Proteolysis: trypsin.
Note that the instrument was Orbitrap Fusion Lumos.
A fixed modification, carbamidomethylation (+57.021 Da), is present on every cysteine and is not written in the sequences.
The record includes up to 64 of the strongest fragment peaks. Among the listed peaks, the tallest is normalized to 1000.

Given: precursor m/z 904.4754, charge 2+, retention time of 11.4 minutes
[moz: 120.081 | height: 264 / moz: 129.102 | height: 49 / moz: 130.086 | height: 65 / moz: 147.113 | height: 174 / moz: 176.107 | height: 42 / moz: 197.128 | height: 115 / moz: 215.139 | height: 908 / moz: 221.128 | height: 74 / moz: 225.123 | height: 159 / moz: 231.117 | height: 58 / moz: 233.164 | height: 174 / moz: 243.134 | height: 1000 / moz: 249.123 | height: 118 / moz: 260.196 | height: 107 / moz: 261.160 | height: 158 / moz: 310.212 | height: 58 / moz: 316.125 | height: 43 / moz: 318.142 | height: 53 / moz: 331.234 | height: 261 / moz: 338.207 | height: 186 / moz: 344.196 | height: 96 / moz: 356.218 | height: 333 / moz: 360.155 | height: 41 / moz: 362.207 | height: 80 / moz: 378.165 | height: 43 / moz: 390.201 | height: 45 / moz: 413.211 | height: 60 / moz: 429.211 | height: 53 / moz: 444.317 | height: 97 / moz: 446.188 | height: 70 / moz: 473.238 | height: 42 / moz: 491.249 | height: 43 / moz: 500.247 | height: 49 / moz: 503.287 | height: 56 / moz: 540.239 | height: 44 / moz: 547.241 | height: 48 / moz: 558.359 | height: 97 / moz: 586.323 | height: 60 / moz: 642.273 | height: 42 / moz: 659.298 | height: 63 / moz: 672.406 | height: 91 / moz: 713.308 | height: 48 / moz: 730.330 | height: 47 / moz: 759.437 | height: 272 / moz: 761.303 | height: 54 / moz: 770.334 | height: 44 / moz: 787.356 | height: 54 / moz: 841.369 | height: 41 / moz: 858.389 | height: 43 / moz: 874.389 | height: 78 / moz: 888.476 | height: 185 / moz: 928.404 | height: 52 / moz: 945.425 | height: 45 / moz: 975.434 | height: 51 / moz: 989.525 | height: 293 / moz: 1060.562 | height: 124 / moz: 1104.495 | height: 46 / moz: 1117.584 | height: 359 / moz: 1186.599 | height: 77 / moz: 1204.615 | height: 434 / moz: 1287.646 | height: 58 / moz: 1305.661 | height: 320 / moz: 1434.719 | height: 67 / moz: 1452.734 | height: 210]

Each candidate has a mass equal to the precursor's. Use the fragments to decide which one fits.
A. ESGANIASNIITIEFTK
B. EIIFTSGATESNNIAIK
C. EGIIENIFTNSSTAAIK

Final answer: B, EIIFTSGATESNNIAIK.

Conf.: 0.99
Assigned peaks: b2 (243.134) | a2 (215.139) | y12 (1204.615) | y11 (1117.584) | b3 (356.218) | y13 (1305.661) | y9 (989.525) | y7 (759.437) | immonium F (120.081) | y3 (331.234) | y14 (1452.734) | b3-H2O (338.207) | y8 (888.476) | y1 (147.113) | internal IF-CO (233.164) | b2-H2O (225.123) | internal IF (261.160) | y10 (1060.562) | internal FT (249.123) | y2 (260.196) | y4 (444.317) | y5 (558.359) | internal IFT-H2O (344.196) | y6 (672.406) | internal IFT (362.207) | y12-H2O (1186.599) | internal FT-CO (221.128) | y14-H2O (1434.719) | y1-NH3 (130.086) | internal NNIA (413.211) | b5-H2O (586.323) | y13-H2O (1287.646) | b4 (503.287) | internal SNNI (429.211) | y1-H2O (129.102) | internal SNN (316.125)